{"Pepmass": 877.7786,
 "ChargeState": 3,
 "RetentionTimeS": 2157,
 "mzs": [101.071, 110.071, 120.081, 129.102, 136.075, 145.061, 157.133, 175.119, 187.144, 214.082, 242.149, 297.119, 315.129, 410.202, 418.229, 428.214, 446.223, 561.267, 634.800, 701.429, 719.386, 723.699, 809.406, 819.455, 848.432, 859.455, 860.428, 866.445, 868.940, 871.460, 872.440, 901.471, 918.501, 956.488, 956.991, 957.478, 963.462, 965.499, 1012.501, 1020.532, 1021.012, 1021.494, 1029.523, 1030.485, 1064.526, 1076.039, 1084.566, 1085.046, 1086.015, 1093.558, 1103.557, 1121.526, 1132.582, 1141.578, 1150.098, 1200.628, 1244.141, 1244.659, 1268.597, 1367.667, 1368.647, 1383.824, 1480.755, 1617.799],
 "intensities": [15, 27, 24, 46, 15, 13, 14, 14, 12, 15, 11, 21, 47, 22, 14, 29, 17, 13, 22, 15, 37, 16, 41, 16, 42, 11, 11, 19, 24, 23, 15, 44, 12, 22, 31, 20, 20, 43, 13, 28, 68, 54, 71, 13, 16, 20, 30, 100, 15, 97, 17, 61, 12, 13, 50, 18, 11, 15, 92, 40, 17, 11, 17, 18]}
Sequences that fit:
* GSSTLQQQAIHLVFGTDEGMVREK (confidence 99%)
Mods: none
Mass error: +0.7 ppm
Bond coverage: 15 of 23
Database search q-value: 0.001
Source protein: DNA polymerase III, delta subunit (Amuc_0811, B2UQA9)
Taxon: Akkermansia muciniphila
Residues the ladder does not order: G1-S2, A9-I10, G15-T16, G19-K24
Interpreted peaks: imm. Q 101.071; imm. H 110.071; imm. F 120.081; y1-H2O 129.102; b2 145.061; b3-H2O 214.082; internal LQ 242.149; b4-H2O 315.129; a5 418.229; b5-H2O 428.214; b5 446.223; y10(2+) 561.267; y11(2+) 634.800; y6 719.386; y14(2+) 809.406; y7 848.432; y16(2+) 901.471; y17-H2O(2+) 956.488; b18(2+) 956.991; y8 963.462; y17(2+) 965.499; y18-H2O(2+) 1020.532; y18-NH3(2+) 1021.012; y18(2+) 1029.523; y19-H2O(2+) 1084.566; y19-NH3(2+) 1085.046; y19(2+) 1093.558; y10 1121.526; y20-NH3(2+) 1141.578; y20(2+) 1150.098; y21(2+) 1200.628; y22(2+) 1244.141; y11 1268.597; y12 1367.667; y13 1480.755; y14 1617.799

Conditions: Sampled organism(s): Akkermansia muciniphila ATCC BAA-835. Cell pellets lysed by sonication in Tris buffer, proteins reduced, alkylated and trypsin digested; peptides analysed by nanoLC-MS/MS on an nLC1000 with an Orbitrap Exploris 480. Conditions of this sample: strain: MucT (ATCC BAA-835); material: cells; medium: basal medium; treatment: vehicle control; time: 21 h. Digestion: trypsin. Mass spectrometer: Orbitrap Exploris 480. Fragmentation method: HCD.